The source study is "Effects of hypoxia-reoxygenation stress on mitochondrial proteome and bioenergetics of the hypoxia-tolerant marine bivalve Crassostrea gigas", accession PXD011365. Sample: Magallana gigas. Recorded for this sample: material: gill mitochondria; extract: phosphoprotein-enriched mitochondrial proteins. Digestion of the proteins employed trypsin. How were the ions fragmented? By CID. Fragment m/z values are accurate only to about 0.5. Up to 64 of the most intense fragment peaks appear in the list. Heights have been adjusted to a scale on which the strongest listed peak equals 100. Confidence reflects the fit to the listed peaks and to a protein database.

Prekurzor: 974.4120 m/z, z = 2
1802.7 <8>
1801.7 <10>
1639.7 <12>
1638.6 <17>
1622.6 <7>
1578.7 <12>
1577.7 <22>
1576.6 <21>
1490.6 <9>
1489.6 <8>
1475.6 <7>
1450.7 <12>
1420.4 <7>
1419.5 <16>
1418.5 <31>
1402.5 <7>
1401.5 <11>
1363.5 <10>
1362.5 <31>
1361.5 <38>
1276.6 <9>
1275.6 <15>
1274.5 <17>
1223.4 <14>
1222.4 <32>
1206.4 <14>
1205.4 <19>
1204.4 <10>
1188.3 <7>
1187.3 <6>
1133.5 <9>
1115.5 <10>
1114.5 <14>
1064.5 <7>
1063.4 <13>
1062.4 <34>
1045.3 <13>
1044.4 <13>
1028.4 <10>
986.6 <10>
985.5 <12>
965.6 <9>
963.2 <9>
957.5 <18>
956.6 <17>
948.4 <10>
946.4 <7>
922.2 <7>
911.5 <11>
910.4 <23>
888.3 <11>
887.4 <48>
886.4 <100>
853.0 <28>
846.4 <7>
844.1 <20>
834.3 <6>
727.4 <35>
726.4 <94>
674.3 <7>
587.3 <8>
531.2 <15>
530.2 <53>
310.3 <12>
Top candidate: NEQSQSC(+57.02)EVC(+57.02)PVGYYK
Reliability: near certain, 99%
Elemental formula: C81H122N22O30S2
Theoretical neutral mass: 1946.8139 Da
Bond coverage: 13 of 15
From protein: Fibropellin-1 (A0A8W8JHD7)
Residues: 3331-3346
Organism: Magallana gigas
Observed mass: 1946.809 Da
Residues the ladder does not order: N1-E2, P11-V12
Annotated peaks:
m/z 310.3: y(2)
m/z 530.2: y(4)
m/z 726.4: y(6)
m/z 886.4: y(7)
m/z 985.5: y(8)
m/z 1114.5: y(9)
m/z 1274.5: y(10)
m/z 1361.5: y(11)
m/z 1489.6: y(12)
m/z 1576.6: y(13)
m/z 853.0: y(14)^2+
m/z 587.3: b(5)
m/z 674.3: b(6)
m/z 834.3: b(7)
m/z 963.2: b(8)
m/z 1062.4: b(9)
m/z 1222.4: b(10)
m/z 1418.5: b(12)
m/z 1475.6: b(13)
m/z 1638.6: b(14)
m/z 1801.7: b(15)
m/z 946.4: b(8)-NH3
m/z 1044.4: b(9)-H2O
m/z 1045.3: b(9)-NH3
m/z 1204.4: b(10)-H2O
m/z 1205.4: b(10)-NH3
m/z 1401.5: b(12)-NH3
m/z 965.6: precursor-H2O^2+
m/z 531.2: y(4) 13C
m/z 727.4: y(6) 13C
m/z 887.4: y(7) 13C
m/z 1063.4: b(9) 13C
m/z 1115.5: y(9) 13C
m/z 1206.4: b(10)-NH3 13C
m/z 1223.4: b(10) 13C
m/z 1275.6: y(10) 13C
m/z 1362.5: y(11) 13C
m/z 1402.5: b(12)-NH3 13C
m/z 1419.5: b(12) 13C
m/z 1490.6: y(12) 13C
m/z 1577.7: y(13) 13C
m/z 1639.7: b(14) 13C
m/z 1802.7: b(15) 13C